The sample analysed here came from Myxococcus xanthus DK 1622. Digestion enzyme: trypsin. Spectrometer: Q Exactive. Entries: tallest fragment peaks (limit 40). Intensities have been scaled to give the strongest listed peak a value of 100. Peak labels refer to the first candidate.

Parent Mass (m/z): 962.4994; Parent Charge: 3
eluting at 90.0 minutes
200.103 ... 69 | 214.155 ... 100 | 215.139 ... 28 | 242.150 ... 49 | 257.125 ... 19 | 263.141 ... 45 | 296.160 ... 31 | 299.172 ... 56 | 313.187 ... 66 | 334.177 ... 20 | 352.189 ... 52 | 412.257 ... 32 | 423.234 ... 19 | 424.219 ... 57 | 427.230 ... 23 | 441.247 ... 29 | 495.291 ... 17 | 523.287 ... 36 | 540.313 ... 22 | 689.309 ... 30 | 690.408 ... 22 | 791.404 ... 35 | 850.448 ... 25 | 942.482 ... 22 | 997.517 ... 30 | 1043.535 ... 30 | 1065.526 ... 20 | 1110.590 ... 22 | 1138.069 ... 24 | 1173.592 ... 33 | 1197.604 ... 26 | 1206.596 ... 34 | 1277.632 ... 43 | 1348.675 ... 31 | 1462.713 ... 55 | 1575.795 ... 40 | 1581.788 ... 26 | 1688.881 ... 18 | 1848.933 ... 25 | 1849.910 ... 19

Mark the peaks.
214.155	a2
200.103	int(AQ)
313.187	b3
424.219	b4-NH3
299.172	int(AQV)
1462.713	y13
242.150	b2
1277.632	y11
1575.795	y14
523.287	b5-NH3
1206.596	y10
1173.592	y22++
412.257	int(IAQV)
296.160	b3-NH3
1348.675	y12
1043.535	y9
441.247	b4
1197.604	b12
1848.933	y16
850.448	b9-NH3
1138.069	y21++
540.313	b5
942.482	y8
690.408	y6
1065.526	y19-NH3++
423.234	b4-H2O
257.125	int(GAQ)
1688.881	y15

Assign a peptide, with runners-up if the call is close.
QIAQVAGAQGLC(+57.02)IINAAYTHDTSLLEK
Probability correct: 99%